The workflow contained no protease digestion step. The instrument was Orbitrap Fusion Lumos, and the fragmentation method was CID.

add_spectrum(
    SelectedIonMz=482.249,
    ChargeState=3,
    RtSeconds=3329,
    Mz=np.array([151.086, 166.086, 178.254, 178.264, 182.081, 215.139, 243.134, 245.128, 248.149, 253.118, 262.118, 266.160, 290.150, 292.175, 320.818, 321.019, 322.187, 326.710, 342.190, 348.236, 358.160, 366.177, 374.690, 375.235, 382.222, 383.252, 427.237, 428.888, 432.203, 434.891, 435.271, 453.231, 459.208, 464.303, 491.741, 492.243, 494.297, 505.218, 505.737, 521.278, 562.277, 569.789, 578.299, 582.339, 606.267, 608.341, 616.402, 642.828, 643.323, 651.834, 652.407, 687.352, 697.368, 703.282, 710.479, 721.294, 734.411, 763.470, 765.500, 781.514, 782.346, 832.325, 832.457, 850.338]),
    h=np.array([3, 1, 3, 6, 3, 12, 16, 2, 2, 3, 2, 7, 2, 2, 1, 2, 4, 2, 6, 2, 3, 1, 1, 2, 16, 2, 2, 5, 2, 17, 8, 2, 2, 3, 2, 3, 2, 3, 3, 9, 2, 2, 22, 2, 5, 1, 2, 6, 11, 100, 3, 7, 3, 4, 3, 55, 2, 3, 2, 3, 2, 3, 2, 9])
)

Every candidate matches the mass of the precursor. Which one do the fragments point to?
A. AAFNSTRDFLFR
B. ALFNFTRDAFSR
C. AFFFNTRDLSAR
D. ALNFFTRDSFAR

A fits best. Matched b and y ions stand at 14 for A, 1 for B, 2 for C and 1 for D.

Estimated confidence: high
Explained peaks: 262.118 int. FN | 290.150 b3 | 322.187 y2 | 366.177 b7-17(2+) | 374.690 b7(2+) | 427.237 y6(2+) | 432.203 b8(2+) | 434.891 y10(3+) | 435.271 y3 | 505.737 b9(2+) | 521.278 y8(2+) | 562.277 b10(2+) | 569.789 y9-17(2+) | 578.299 y9(2+) | 582.339 y4 | 642.828 y10-18(2+) | 643.323 y10-17(2+) | 651.834 y10(2+) | 687.352 y11(2+) | 697.368 y5